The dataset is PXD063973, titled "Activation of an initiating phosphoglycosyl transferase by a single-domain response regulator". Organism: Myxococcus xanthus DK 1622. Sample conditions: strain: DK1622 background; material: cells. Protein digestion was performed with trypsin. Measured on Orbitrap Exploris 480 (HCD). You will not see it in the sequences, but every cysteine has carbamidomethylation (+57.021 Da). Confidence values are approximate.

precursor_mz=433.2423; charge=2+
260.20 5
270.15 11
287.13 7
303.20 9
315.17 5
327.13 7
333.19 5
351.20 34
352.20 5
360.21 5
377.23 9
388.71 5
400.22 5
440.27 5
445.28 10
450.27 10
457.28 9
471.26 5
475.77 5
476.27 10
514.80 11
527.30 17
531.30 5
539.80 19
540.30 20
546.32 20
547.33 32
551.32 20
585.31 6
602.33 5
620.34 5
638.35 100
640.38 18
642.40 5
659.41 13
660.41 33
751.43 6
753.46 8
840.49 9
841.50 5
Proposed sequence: GGISTVFGK (confidence 0.99)
Modifications: none | Calculated mass: 864.4705 Da | Matched intensity: 35% | Source protein: FHA domain/TonB domain protein (MXAN_4867, Q1D2U8) | Species: Myxococcus xanthus | Stretches of unproven order: F7-K9
Peak assignments: 315.17 b(4); 333.19 y(3)-H2O; 351.20 y(3); 450.27 y(4); 551.32 y(5); 620.34 y(6)-H2O; 638.35 y(6); 751.43 y(7)
Likely co-fragmented peptide: SIQQSLLSHVGK/3 at m/z 432.91, with 303.20 y(3); 527.30 y(5); 640.38 y(6); 753.46 y(7); 840.49 y(8)